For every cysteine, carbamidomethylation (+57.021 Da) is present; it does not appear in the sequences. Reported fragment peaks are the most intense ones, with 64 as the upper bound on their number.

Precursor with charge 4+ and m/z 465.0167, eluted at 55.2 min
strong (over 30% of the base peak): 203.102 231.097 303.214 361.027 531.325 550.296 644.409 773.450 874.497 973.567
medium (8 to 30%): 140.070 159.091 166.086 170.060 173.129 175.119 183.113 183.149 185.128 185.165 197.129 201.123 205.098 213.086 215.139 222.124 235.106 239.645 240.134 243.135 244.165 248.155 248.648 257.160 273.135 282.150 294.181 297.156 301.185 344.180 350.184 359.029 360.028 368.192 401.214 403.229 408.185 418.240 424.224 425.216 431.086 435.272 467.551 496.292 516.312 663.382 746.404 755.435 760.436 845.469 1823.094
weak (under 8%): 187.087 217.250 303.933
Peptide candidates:
- QKQGVTEIVTEILDRK (0.99)
Calculated monoisotopic mass: 1856.0367 Da
Precursor mass error: +0.5 ppm
Matched intensity: 33%
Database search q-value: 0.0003
Protein: 3-hydroxyisobutyryl-CoA hydrolase (MMYC01_204207, A0A175W349)
Residues: 476-491
Organism: Madurella mycetomatis
Residues whose order the peaks leave open: Q1-K2, Q3-I8, R15-K16
Peak annotations: 240.13 = b2-17, 257.16 = b2, 303.21 = y2, 344.18 = TEI internal, 368.19 = b3-17, 401.21 = y3-17, 418.24 = y3, 425.22 = b4-17, 531.33 = y4, 644.41 = y5, 755.44 = y6-18, 773.45 = y6, 874.50 = y7, 973.57 = y8

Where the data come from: Organism: Madurella mycetomatis. Sample conditions: strain: MM55; material: mycelia; treatment: iron limitation; time: 7 days; medium: iron-deplete yeast nitrogen base with glucose and glutamine, pH 6.5; extract: SDS lysate, FASP tryptic digest. The peptides result from digestion with trypsin. Instrument: Q Exactive; fragmentation: HCD.